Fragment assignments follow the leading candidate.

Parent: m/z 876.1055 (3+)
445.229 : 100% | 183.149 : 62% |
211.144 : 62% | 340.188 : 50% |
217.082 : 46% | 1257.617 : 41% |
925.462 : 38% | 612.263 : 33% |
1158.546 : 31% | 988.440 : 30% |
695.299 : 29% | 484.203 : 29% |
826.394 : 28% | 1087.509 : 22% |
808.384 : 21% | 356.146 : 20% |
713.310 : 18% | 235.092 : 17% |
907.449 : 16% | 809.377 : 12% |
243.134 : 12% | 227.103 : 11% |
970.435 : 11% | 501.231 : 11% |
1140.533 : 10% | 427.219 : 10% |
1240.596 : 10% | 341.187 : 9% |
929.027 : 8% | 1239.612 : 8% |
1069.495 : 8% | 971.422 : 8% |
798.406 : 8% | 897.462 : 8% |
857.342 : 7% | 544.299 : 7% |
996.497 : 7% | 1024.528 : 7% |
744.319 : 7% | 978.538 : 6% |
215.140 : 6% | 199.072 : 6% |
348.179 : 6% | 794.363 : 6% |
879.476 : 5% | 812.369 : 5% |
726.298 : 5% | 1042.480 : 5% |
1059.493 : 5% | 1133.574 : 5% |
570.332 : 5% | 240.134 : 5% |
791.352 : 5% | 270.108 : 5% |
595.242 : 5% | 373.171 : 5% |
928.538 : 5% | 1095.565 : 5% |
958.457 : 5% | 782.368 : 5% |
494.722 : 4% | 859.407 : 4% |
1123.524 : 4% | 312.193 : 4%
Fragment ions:
| m/z | ion |
|---|---|
| 183.15 | internal PL-CO |
| 211.14 | internal PL |
| 215.14 | internal TL |
| 217.08 | y2-H2O+ |
| 227.10 | internal PE |
| 235.09 | y2+ |
| 240.13 | b2-H2O+ |
| 243.13 | internal LE |
| 340.19 | internal PLE |
| 348.18 | y3+ |
| 356.15 | internal PEE |
| 427.22 | y4-H2O+ |
| 445.23 | y4+ |
| 484.20 | b4-NH3+ |
| 494.72 | b8++ |
| 501.23 | b4+ |
| 544.30 | y5+ |
| 612.26 | b5-NH3+ |
| 713.31 | internal PEEQQT |
| 744.32 | b6+ |
| 857.34 | b7-H2O+ |
| 970.44 | b8-H2O+ |
| 971.42 | b8-NH3+ |
| 988.44 | b8+ |
| 1069.50 | b9-H2O+ |
| 1087.51 | b9+ |
| 1140.53 | b10-H2O+ |
| 1158.55 | b10+ |
| 1239.61 | b11-H2O+ |
| 1240.60 | b11-NH3+ |
| 1257.62 | b11+ |
First choice: EKENQDMLVAVPEEQQTLVPLES
P(correct): 0.90
Other candidates: n/a
Mods: none
Formula: C112H184N28O42S
Mass error: +3.9 ppm
Bonds covered: 10 of 22
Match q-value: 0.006
Observed mass: 2625.295 Da
Order not shown by the fragments: E1-N4, Q5-D6, M7-L8, P12-L18, E22-S23

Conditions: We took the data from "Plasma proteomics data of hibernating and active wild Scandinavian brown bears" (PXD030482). Species: Ursus arctos arctos. Recorded for this sample: material: blood plasma (EDTA); extract: 50K MWCO filter permeate. enzyme=trypsin. Mass spectrometer Q Exactive HF, fragmentation HCD.